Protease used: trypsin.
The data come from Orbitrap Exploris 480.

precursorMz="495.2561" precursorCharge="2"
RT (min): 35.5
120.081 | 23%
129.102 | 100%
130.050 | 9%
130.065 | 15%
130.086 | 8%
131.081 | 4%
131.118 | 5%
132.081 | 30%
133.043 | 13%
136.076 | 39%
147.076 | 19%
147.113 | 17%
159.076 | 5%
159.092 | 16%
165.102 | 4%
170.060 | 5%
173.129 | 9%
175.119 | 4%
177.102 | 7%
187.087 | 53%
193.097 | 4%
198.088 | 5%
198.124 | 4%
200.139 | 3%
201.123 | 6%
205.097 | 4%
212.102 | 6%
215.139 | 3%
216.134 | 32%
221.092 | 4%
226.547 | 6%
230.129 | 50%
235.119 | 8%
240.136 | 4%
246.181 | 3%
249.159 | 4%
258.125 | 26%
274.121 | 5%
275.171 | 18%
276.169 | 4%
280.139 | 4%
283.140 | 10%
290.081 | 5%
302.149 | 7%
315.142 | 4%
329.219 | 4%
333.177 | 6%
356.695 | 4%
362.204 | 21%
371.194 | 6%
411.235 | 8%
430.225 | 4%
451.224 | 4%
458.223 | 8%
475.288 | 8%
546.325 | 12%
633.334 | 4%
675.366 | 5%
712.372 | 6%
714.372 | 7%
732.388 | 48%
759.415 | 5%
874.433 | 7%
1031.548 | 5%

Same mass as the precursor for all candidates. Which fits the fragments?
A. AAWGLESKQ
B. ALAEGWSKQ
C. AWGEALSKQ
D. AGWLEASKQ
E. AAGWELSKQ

C

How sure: very high, 99%
Peaks accounted for:
y1-NH3	130.050
y1	147.076
imm W	159.092
a2	230.129
b2	258.125
y2	275.171
b3	315.142
internal LSK	329.219
y3	362.204
internal GEAL	371.194
y8-NH3 2+	451.224
y4	475.288
y5	546.325
y6	675.366
y7-H2O	714.372
y7	732.388